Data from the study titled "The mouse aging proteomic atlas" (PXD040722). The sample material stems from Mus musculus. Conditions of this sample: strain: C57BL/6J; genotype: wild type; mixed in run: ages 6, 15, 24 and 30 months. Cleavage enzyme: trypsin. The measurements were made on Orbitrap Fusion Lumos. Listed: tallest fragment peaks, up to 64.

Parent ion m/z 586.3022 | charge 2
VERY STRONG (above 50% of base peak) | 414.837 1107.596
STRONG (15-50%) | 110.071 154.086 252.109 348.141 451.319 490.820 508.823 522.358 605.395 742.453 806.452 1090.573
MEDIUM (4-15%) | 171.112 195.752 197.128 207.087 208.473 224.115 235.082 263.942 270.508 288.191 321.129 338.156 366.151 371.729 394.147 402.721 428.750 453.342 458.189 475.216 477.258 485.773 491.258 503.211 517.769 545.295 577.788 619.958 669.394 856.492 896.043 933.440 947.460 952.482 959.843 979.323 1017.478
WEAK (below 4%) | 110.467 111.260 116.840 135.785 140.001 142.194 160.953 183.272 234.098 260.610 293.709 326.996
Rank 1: HNNHM[Oxidation]AK[TMTpro]
Assignment confidence: very strong, 99%
Mass error: +0.8 ppm; Matched intensity: 42%; Stretches of unproven order: none
Identified fragments: 110.071 imm. H; 224.115 a2; 234.098 b2-H2O; 235.082 b2-NH3; 252.109 b2; 338.156 a3; 348.141 b3-H2O; 366.151 b3; 451.319 y1; 475.216 a4; 485.773 y6-CH4SO++; 503.211 b4; 517.769 y6++; 522.358 y2; 577.788 precursor-NH3++; 605.395 y3-CH4SO; 669.394 y3; 742.453 y4-CH4SO; 806.452 y4; 856.492 y5-CH4SO